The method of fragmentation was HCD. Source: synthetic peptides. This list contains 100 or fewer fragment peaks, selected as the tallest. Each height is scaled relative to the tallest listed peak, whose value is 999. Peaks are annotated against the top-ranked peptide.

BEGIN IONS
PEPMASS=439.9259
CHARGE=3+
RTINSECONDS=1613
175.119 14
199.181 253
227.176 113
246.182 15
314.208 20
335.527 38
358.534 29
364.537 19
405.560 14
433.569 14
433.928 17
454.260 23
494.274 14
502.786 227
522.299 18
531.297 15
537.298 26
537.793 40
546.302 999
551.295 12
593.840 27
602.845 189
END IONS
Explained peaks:
- y(1), 175.119
- a(2), 199.181
- b(2), 227.176
- b(3), 314.208
- y(8)+++, 335.527
- y(9)+++, 364.537
- p-H2O+++, 433.928
- y(7)++, 454.260
- y(8)-NH3++, 494.274
- y(8)++, 502.786
- y(9)-H2O++, 537.298
- y(9)-NH3++, 537.793
- y(9)++, 546.302
- y(10)-H2O++, 593.840
- y(10)++, 602.845
Candidate: LLSPAQRTLYR
Confidence: 99%
Modified residues: none
Theoretical neutral mass: 1316.7565 Da
Precursor mass error: -0.5 ppm
Bonds covered: 5 of 10
Observed mass: 1316.756 Da